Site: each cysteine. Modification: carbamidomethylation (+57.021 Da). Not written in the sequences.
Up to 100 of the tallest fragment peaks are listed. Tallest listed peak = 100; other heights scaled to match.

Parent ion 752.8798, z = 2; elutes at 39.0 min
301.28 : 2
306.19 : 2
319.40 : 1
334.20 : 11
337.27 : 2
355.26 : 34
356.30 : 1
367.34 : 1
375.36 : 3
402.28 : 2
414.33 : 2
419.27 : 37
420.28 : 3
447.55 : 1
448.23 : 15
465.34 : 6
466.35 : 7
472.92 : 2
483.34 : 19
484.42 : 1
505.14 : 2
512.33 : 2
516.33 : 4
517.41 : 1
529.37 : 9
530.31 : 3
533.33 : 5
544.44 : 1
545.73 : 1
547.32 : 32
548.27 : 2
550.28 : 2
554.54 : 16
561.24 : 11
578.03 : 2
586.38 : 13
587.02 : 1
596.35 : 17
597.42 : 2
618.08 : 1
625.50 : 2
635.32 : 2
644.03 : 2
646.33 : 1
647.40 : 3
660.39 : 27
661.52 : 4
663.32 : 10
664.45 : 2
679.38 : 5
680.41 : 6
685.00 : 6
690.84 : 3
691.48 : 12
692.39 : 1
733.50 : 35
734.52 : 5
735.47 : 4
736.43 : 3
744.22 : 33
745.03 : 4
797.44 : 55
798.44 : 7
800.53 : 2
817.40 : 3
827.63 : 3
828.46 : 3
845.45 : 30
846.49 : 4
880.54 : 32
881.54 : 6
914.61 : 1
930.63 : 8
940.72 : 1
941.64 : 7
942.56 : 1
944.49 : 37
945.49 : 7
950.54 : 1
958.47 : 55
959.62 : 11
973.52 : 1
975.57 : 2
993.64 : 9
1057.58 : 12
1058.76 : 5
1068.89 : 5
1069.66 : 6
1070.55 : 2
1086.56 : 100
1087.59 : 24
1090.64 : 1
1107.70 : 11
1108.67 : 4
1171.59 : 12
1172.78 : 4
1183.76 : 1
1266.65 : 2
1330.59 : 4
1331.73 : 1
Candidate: FWNLFHLQPM[+15.9949]R
Conf.: 0.95
PTMs: oxidation on M10
Formula: C72H101N19O15S
Monoisotopic mass: 1503.7445 Da
Mass error: +0.3 ppm
Bonds covered: 9 of 10
Neutral mass: 1503.745 Da
What each peak is:
b8: 1086.56
b7: 958.47
y6: 797.44
y7: 944.49
y3: 419.27
precursor-H2O(2+): 744.22
y4: 547.32
b6: 845.45
y5: 660.39
b8 13C: 1087.59
b3: 448.23
y9(2+): 586.38
y8: 1057.58
b5-NH3: 691.48
y9: 1171.59
b4: 561.24
b7 13C: 959.62
b2: 334.20
y8(2+) or y4-H2O: 529.37
y7 13C: 945.49
y6 13C: 798.44
a5: 680.41
y10(2+): 679.38
a4: 533.33
y8 13C: 1058.76
b6 13C: 846.49
y5 13C: 661.52
b10: 1330.59
y9 13C: 1172.78
a6: 817.40
y3-NH3: 402.28
y4 13C: 548.27
y7(2+): 472.92
a2: 306.19
b10 13C: 1331.73
b5-NH3 13C: 692.39

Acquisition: Derived from Arabidopsis thaliana. The study examines autophosphorylation sites of recombinant Arabidopsis phototropin2 (Phot2). Wild-type Phot2 or a kinase-dead derivative (Phot2-DN) was incubated with ATP under different conditions, such as blue light or darkness, and then analysed for phosphorylation. Recorded for this sample: material: recombinant phototropin2 protein; genotype: kinase-dead Phot2 (Phot2-DN). Proteolytic enzyme: trypsin. Note that the data were acquired on LTQ Orbitrap with CID fragmentation. Fragment tolerance: 0.5 m/z.